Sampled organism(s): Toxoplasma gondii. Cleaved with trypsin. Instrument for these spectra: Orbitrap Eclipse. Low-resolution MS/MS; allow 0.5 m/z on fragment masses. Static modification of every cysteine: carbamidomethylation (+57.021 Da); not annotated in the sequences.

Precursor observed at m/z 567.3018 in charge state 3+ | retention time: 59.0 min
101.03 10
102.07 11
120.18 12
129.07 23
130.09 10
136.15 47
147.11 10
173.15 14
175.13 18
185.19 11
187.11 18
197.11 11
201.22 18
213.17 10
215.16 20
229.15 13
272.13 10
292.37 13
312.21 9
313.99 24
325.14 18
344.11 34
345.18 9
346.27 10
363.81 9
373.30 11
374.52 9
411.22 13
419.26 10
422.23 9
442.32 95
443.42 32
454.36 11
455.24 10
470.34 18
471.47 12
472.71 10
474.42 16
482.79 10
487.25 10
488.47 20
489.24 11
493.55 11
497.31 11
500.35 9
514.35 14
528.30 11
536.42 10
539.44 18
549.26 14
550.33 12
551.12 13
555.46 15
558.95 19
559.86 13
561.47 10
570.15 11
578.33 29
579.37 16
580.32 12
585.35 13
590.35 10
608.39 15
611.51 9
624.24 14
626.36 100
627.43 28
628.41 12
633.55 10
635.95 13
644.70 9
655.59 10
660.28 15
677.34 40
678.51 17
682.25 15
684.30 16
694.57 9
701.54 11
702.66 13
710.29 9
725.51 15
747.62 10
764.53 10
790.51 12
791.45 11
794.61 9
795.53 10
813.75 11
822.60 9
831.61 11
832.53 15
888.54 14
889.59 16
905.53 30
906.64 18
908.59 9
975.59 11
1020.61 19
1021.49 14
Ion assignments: 147.11 (y1 +K), 442.32 (y4 +PPT), 626.36 (y6 +PS), 725.51 (y7 +V), 888.54 (y8 +Y), 215.16 (b2 +IT), 585.35 (b6), 684.30 (b7 +V), 975.59 (b9 +QY), 488.47 (b9^2), 608.39 (y6-H2O), 197.11 (b2-H2O), 136.15 (immonium Y), 443.42 (y4 iso1), 627.43 (y6 iso1)
Candidates:
#1 ITAN(+0.98)SPVQYVPSPPTK - 80%
#2 ITANSPVQ(+0.98)YVPSPPTK - 10%
From protein: Ubiquinol-cytochrome c reductase (TGME49_288750, A0A125YYJ5)
Residues: 19-34
Protein's organism: Toxoplasma gondii
Precursor neutral mass: 1698.884 Da